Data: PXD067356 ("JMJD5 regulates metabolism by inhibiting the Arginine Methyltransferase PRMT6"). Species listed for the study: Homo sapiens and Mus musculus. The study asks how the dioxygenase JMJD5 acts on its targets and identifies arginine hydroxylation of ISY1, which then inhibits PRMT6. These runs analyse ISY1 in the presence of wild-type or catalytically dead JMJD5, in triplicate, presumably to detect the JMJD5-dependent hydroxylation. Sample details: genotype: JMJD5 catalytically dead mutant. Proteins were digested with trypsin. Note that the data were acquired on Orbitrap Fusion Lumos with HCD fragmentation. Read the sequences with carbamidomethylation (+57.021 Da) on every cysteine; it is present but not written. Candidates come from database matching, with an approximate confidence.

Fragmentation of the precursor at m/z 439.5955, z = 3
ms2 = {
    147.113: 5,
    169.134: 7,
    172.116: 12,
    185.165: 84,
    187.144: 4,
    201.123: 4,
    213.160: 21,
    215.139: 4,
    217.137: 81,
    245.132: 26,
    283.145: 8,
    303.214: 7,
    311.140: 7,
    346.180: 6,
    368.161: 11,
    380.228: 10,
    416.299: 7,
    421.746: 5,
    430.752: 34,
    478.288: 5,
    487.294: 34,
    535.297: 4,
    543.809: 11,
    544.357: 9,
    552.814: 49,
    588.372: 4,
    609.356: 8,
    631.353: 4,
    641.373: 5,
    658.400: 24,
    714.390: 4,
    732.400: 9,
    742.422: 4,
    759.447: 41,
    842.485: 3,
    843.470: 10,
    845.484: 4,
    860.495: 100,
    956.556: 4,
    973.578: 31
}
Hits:
* VIMLTTNQIRK (very high, 99%)
Modifications: none | Chemical formula: C57H105N17O16S | Calculated monoisotopic mass: 1315.7646 Da | Share of listed intensity explained: 89% | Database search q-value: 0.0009 | Order taken from the database: none
Labelled peaks:
y1	147.113
y2	303.214
y3	416.299
y4	544.357
y5	658.400
y6	759.447
y6^2	380.228
y7	860.495
y7^2	430.752
y8	973.578
y8^2	487.294
y9^2	552.814
y10^2	609.356
b2	213.160
y6-NH3	742.422
y7-H2O	842.485
y7-NH3	843.470
y7-H2O^2	421.746
y8-NH3	956.556
y8-H2O^2	478.288
y9-H2O^2	543.809
b6-H2O	641.373
a2	185.165
internal LT-CO	187.144
internal LT	215.139
internal IM-CO	217.137
internal IM	245.132
internal MLT	346.180